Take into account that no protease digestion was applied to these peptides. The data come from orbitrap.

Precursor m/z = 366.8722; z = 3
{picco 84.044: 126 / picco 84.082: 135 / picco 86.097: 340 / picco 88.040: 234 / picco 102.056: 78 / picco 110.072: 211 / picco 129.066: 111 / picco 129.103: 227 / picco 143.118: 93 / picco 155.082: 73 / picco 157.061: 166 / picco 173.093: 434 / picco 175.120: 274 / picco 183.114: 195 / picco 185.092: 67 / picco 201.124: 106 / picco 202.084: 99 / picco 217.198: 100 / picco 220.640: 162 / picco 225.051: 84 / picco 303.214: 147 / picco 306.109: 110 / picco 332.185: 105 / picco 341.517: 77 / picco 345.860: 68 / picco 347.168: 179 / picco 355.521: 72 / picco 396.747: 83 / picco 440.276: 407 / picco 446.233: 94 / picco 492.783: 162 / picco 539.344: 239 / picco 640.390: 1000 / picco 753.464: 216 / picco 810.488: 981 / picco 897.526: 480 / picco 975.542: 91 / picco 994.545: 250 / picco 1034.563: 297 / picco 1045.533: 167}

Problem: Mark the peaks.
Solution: 175.120 is y(1) +R; 303.214 is y(2) +K; 440.276 is y(3) +H; 220.640 is y(3)++; 539.344 is y(4) +V; 640.390 is y(5) +T; 753.464 is y(6) +L; 810.488 is y(7) +G; 897.526 is y(8) +S; 492.783 is y(9)++ +S; 202.084 is b(2) +NS; 396.747 is y(7)-H2O++; 183.114 is internal-TV-H2O; 201.124 is internal-TV; 84.082 is immonium K-NH3; 86.097 is immonium L/I; 110.072 is immonium H

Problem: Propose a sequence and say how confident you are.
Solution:
* NSSGLTVHKR 0.99

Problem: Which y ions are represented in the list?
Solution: y1, y2, y3, y4, y5, y6, y7, y8 and y9.

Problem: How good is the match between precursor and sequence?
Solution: m/z calculated: 366.8720. Resulting error: +0.6 ppm.